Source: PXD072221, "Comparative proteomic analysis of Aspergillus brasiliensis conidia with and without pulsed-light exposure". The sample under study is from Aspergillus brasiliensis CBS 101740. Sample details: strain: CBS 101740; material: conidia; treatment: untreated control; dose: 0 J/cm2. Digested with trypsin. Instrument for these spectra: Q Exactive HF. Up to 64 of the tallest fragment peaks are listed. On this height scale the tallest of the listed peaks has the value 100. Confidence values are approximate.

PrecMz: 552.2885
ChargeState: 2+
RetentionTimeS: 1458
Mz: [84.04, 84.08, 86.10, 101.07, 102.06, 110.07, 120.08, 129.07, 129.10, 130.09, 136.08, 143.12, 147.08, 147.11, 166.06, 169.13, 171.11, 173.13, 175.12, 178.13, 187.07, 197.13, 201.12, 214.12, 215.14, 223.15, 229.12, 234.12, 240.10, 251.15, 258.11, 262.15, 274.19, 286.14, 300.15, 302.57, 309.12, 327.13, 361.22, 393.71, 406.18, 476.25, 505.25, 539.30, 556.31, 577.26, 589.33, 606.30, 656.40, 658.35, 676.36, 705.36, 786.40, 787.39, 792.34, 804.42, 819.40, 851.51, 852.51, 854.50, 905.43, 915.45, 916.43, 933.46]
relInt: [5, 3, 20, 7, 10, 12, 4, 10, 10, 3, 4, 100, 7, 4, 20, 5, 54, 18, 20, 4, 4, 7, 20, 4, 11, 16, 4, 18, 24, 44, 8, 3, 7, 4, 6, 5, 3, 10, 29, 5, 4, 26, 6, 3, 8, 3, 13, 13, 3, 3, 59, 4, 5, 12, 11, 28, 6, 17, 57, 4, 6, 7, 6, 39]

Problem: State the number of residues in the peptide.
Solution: Its length is 10 residues.

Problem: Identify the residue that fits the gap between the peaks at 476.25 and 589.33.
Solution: The gap comes to 113.08. The residue that fits is leucine or isoleucine (L/I), residue mass 113.08.

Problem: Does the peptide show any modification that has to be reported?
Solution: No modifications to list.

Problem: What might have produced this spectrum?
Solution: AVEQSLDSVR
Estimated probability: 0.99
Competing matches: n/a

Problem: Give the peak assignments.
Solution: 175.12 [y(1) +R], 274.19 [y(2) +V], 361.22 [y(3) +S], 476.25 [y(4) +D], 589.33 [y(5) +L], 676.36 [y(6) +S], 804.42 [y(7) +Q], 933.46 [y(8) +E], 171.11 [b(2) +AV], 300.15 [b(3) +E], 658.35 [y(6)-H2O], 786.40 [y(7)-H2O], 787.39 [y(7)-NH3], 393.71 [y(7)-H2O^2], 915.45 [y(8)-H2O], 916.43 [y(8)-NH3], 143.12 [a(2)], 173.13 [SL-CO internal], 201.12 [SL internal], 229.12 [VE internal], 240.10 [EQ-H2O internal], 258.11 [EQ internal], 84.04 [imm. E-H2O], 86.10 [imm. L/I], 101.07 [imm. Q], 102.06 [imm. E]